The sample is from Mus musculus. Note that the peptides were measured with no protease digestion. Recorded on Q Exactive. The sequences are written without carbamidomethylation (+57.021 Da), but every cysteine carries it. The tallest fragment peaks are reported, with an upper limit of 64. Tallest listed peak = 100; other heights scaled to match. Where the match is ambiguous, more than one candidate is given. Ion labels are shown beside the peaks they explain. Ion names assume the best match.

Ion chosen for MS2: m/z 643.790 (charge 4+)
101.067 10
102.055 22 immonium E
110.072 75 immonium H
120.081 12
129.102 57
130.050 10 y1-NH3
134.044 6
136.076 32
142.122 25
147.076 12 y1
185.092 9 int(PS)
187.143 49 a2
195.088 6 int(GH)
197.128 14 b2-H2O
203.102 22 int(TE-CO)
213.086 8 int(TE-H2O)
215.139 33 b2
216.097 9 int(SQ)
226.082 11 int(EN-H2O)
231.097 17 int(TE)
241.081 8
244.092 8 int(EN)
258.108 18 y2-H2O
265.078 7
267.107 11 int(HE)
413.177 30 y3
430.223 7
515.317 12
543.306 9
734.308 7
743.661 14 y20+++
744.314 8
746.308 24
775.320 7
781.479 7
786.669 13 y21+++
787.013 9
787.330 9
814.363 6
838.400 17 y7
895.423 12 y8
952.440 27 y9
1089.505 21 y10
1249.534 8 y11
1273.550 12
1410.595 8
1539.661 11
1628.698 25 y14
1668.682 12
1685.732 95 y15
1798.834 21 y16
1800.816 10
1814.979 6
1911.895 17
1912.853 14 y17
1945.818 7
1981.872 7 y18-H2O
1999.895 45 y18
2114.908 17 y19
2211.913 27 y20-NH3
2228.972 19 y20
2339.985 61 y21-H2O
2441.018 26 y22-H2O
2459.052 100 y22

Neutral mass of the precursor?
From (m/z − 1.00728) × 4 we get 2571.131 Da.

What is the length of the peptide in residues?
A total of 23 residues.

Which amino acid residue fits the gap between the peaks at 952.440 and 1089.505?
The step is 137.065; histidine (H) has residue mass 137.059 and matches it.

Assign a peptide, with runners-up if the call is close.
ITENDSNIGHELCHGGPSQIHEQ
Confidence in the match: secure
Other contenders: none